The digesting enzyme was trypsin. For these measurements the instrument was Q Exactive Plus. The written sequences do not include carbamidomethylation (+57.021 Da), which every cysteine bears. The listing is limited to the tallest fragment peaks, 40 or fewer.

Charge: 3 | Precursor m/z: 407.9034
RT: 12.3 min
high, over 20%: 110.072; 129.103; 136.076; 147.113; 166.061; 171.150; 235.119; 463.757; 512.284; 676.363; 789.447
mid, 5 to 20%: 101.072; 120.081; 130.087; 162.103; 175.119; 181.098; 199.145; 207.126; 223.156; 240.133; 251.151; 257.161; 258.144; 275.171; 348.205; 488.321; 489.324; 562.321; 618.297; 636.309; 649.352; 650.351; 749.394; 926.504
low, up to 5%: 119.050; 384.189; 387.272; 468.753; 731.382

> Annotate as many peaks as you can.
101.072 -> imm. Q, 110.072 -> imm. H, 129.103 -> y1-H2O+, 130.087 -> y1-NH3+, 147.113 -> y1+, 171.150 -> a2+, 199.145 -> b2+, 207.126 -> int(PH-CO), 223.156 -> int(HI-CO), 235.119 -> int(PH), 251.151 -> int(HI), 257.161 -> y2-H2O+, 258.144 -> y2-NH3+, 275.171 -> y2+, 348.205 -> int(PHI), 463.757 -> y8++, 512.284 -> y9++, 562.321 -> y5+, 636.309 -> int(PHINSS), 676.363 -> y6+, 789.447 -> y7+, 926.504 -> y8+

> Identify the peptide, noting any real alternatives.
1. VVPHINSSLQK, probability 99%

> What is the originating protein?
Tubulin-specific chaperone A (PF3D7_0109400, Q8I250), residues 65 to 75.

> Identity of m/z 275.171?
m/z 275.171 = y2+; the last 2 residues (QK), charge 1+.

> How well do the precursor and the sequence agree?
+0.5 ppm, based on a calculated m/z of 407.9032.

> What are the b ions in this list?
b2.